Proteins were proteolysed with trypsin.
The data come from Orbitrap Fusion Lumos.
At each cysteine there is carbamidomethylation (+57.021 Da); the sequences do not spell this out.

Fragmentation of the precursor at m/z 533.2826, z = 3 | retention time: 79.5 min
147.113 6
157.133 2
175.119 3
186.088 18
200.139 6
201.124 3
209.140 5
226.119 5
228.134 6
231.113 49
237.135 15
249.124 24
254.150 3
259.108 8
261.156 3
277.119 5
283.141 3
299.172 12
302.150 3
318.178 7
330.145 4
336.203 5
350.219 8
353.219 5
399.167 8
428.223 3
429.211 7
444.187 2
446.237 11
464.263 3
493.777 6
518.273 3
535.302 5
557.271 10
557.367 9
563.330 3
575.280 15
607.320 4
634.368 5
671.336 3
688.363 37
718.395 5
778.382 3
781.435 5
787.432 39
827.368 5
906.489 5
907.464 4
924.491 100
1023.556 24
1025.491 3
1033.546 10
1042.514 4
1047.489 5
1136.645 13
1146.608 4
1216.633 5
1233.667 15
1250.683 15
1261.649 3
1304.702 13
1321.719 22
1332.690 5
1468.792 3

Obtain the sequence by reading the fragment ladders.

Neutral precursor mass: 1596.826 Da, from m/z 533.2826 at charge 3+.

Reading from the C-terminal end, the y series starts at water plus a proton (19.018):
y1 147.113: +128.095 = K
y2 261.156: +114.043 = N
y3 318.178: +57.022 = G
y4 446.237: +128.059 = Q
y6 688.363: +242.126 = a gap, perhaps E + L/I, or K + N
y7 787.432: +99.069 = V
y8 924.491: +137.059 = H
y10 1136.645: +212.154 = a gap, perhaps L/I + V
y11 1250.683: +114.038 = N
y12 1321.719: +71.036 = A
y13 1468.792: +147.073 = F
Gap from the last y ion to MH+: 129.04 = E

b ions: N-terminus first, starting mass one proton (1.007):
b2 277.119: +276.112 = a gap, perhaps E + F
b? 575.280: +298.161 = an open gap
b? 1023.556: +448.276 = an open gap

Given the precursor mass, the b ion at 575.280 and the y ion at 1136.645 break bonds that are 113.08 apart: L/I
Given the precursor mass, the b ion at 575.280 and the y ion at 924.491 break bonds that are 99.07 apart: V
Given the precursor mass, the b ion at 1023.556 and the y ion at 688.363 break bonds that are 113.08 apart: L/I
Given the precursor mass, the b ion at 1023.556 and the y ion at 446.237 break bonds that are 129.05 apart: E

Spectrum assigned to EFANLVHVIEQGNK (calc. 1596.826 Da). Caveat: nothing in these steps tells L from I.

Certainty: almost certain
Fragment ions: 147.113 is y1, 261.156 is y2, 318.178 is y3, 446.237 is y4, 688.363 is y6, 787.432 is y7, 924.491 is y8, 1136.645 is y10, 1250.683 is y11, 1321.719 is y12, 1468.792 is y13, 277.119 is b2, 575.280 is b5, 1023.556 is b9, 428.223 is y4-H2O, 429.211 is y4-NH3, 671.336 is y6-NH3, 906.489 is y8-H2O, 907.464 is y8-NH3, 1233.667 is y11-NH3, 1304.702 is y12-NH3, 259.108 is b2-H2O, 330.145 is b3-H2O, 444.187 is b4-H2O, 557.271 is b5-H2O, 249.124 is a2, 186.088 is internal AN, 200.139 is internal NL-CO, 209.140 is internal VH-CO, 228.134 is internal NL, 237.135 is internal VH, 299.172 is internal ANL, 336.203 is internal VHV, 350.219 is internal LVH, 464.263 is internal NLVH